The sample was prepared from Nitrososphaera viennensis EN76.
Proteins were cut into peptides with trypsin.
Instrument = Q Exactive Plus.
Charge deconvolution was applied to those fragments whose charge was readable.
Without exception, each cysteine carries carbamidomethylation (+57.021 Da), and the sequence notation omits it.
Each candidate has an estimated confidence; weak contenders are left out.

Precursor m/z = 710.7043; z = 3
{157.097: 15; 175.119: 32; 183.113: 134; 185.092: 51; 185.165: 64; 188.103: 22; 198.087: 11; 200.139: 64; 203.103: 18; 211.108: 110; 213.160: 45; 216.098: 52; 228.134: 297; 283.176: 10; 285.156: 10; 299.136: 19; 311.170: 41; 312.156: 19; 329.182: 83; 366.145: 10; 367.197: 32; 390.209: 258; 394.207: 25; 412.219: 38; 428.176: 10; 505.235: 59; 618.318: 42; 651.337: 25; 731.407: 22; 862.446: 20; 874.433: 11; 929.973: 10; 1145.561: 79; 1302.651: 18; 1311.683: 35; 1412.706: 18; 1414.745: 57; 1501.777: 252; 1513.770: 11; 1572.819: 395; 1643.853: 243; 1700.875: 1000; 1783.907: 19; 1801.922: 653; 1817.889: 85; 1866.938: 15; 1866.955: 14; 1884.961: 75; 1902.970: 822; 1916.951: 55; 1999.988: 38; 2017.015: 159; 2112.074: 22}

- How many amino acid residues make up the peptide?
  It has 21 residues.

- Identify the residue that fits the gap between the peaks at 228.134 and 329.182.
  The two peaks differ by 101.048; this matches threonine (T), residue mass 101.048.

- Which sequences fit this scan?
  LNTTGAASIRPGEMLIDSAGR
Estimated confidence: 0.99

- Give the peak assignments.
  * 175.119 = y1
* 185.092 = int TT-H2O
* 188.103 = int NT-CO
* 198.087 = int NT-H2O
* 200.139 = a2
* 203.103 = int TT
* 211.108 = b2-NH3
* 216.098 = int NT
* 228.134 = b2
* 311.170 = b3-H2O
* 312.156 = b3-NH3
* 329.182 = b3
* 390.209 = y4
* 412.219 = b4-H2O
* 505.235 = y5
* 618.318 = y6
* 651.337 = y12^2
* 731.407 = y7
* 862.446 = y8
* 1145.561 = y11
* 1414.745 = y13
* 1501.777 = y14
* 1572.819 = y15
* 1643.853 = y16
* 1700.875 = y17
* 1783.907 = y18-H2O
* 1801.922 = y18
* 1884.961 = y19-H2O
* 1902.970 = y19
* 1999.988 = y20-NH3
* 2017.015 = y20